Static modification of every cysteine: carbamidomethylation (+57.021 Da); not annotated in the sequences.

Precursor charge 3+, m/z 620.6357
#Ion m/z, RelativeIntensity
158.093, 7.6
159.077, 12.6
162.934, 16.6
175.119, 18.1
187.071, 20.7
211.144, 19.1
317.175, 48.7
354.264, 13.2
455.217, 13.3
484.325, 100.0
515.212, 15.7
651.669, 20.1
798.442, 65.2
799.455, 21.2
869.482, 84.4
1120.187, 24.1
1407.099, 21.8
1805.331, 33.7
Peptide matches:
#1 DASMAESWLAGQEPLVR 0.90
Formula: C80H126N22O27S; Theoretical neutral mass: 1858.8883 Da; Precursor mass error: -1.7 ppm; Matched intensity: 59%; Backbone bonds with an ion: 5 of 16; Neutral mass: 1858.885 Da; Order not fixed by the main ion series: D1-A2, S3-L9, G11-E13, P14-V16
Explained peaks:
484.325 y4
869.482 y8
798.442 y7
187.071 b2
211.144 PL internal
175.119 y1
159.077 a2
158.093 y1-17

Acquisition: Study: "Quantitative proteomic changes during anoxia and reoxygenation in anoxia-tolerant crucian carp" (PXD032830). Recorded for this sample: organism: Carassius carassius. The enzyme used for digestion was trypsin. The mass spectrometer used for acquisition was Q Exactive.